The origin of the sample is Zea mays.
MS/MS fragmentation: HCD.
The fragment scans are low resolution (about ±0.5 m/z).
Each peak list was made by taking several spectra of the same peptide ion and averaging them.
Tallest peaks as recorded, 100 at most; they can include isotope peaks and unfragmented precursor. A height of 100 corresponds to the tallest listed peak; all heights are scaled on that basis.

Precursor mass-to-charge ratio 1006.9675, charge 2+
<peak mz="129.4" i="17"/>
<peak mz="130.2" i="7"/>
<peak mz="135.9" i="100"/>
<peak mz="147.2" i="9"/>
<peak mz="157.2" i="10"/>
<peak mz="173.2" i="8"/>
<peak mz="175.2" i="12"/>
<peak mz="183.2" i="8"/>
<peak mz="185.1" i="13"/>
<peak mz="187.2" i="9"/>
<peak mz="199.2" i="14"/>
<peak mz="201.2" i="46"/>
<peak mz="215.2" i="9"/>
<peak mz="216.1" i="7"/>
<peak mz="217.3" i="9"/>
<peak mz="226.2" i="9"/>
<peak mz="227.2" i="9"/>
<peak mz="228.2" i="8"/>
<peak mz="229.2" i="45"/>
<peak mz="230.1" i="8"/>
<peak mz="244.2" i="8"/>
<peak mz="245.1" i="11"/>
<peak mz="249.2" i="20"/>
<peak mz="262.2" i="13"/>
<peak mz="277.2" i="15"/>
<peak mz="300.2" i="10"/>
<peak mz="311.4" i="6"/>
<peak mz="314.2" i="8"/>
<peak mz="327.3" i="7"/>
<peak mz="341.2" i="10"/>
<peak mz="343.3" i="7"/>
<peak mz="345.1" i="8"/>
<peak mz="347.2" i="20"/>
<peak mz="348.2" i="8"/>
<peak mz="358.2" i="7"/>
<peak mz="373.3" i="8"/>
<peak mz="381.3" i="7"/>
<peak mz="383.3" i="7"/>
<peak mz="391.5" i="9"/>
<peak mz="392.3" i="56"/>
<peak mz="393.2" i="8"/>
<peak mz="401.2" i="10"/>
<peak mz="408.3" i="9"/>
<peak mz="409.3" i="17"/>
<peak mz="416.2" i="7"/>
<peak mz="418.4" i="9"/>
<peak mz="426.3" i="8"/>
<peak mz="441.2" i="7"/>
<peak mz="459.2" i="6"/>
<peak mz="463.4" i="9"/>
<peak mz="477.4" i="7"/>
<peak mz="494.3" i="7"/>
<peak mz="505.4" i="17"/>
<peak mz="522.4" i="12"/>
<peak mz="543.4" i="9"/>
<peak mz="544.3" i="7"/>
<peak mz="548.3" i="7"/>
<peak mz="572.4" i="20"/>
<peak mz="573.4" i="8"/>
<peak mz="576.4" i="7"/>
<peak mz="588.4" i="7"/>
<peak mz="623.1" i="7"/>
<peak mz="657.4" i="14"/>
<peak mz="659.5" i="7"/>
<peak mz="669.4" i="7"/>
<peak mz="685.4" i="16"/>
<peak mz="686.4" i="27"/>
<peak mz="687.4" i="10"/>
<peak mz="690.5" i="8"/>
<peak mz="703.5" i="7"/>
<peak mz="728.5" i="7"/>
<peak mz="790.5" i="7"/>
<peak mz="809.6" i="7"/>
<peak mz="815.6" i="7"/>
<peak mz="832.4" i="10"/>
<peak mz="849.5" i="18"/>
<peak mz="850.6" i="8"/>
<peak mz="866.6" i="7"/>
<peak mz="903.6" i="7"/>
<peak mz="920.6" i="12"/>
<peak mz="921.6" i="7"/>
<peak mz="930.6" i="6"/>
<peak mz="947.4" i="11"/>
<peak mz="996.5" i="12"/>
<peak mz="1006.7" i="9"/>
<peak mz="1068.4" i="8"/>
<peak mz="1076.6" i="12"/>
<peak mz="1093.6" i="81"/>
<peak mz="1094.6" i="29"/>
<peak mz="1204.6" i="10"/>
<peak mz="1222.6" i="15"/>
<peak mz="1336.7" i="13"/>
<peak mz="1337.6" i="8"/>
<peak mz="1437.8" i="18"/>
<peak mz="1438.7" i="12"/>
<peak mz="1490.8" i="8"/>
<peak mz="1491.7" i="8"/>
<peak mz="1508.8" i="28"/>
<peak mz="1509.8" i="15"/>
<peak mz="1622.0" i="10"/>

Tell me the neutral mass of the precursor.
Neutral mass = 2 × (m/z − 1.00728) = 2011.920 Da.

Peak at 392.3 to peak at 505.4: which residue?
A gap of 113.1 fits leucine or isoleucine (L/I), residue mass 113.1.

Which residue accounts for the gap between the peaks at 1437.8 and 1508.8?
Difference 71.0, in line with alanine (A) (residue mass 71.0).

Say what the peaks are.
y1 +K at 147.2; y2 +D at 262.2; y3 +F at 409.3; y4 +Y at 572.4; y5 +N at 686.4; y6 +Y at 849.5; y7 +F at 996.5; y8 +P at 1093.6; y9 +E at 1222.6; y10 +N at 1336.7; y11 +T at 1437.8; y12 +A at 1508.8; y13 +I at 1622.0; b2 +DL at 229.2; b3 +Y at 392.3; b4 +I at 505.4; b5 +A at 576.4; b8 +TNE at 920.6; y2-H2O at 244.2; y6-NH3 at 832.4; y8-NH3 at 1076.6; y9-H2O at 1204.6; y12-H2O at 1490.8; b6-H2O at 659.5; b8-NH3 at 903.6; a2 at 201.2; a4 at 477.4; a5 at 548.3; immonium Y at 135.9; b3 iso1 at 393.2; y4 iso1 at 573.4; y5 iso1 at 687.4; y6 iso1 at 850.6; b8 iso1 at 921.6; y8 iso1 at 1094.6; y10 iso1 at 1337.6; y11 iso1 at 1438.7; y12 iso1 at 1509.8

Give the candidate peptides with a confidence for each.
DLYIATNEPFYNYFDK, almost certain

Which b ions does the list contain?
b2, b3, b4, b5 and b8.

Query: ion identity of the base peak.
The signal at m/z 135.9 is annotated immonium Y: the immonium ion of tyrosine.

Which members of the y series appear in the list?
y1, y2, y3, y4, y5, y6, y7, y8, y9, y10, y11, y12 and y13.